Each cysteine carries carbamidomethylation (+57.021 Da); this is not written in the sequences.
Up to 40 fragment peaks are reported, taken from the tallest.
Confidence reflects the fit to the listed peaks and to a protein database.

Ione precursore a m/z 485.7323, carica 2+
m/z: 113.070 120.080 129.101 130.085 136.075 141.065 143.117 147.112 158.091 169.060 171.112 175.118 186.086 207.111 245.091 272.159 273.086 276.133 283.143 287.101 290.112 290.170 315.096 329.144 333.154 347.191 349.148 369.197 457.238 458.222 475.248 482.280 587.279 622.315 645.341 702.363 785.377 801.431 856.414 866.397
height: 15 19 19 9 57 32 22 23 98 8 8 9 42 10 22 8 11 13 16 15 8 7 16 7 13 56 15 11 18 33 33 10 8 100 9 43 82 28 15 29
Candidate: NAYFQGE(me)K
Assignment confidence: fairly high, 90%
Elemental formula: C44H63N11O14
Calculated mass: 969.4556 Da
Protein: GldM (gldM, A5FIT0)
Protein's organism: Flavobacterium johnsoniae
Observed mass: 969.450 Da
Peak assignments:
- 147.11: y1
- 290.17: y2
- 347.19: y3
- 475.25: y4
- 622.32: y5
- 785.38: y6
- 856.41: y7
- 186.09: b2
- 349.15: b3
- 129.10: y1-18
- 130.09: y1-17
- 272.16: y2-18
- 457.24: y4-18
- 458.22: y4-17
- 169.06: b2-17
- 158.09: a2
- 276.13: int(FQ)
- 329.14: int(QGE(me))
- 333.15: int(FQG)
- 120.08: immonium F
- 136.08: immonium Y

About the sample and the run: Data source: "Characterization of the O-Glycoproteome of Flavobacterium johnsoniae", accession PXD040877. This sample is of Flavobacterium johnsoniae UW101 origin. Conditions of this sample: strain: UW101; material: soluble fraction; extract: SDS-PAGE gel bands, trypsin digest. Proteins were cut into peptides with trypsin. Instrument = Orbitrap Fusion Lumos.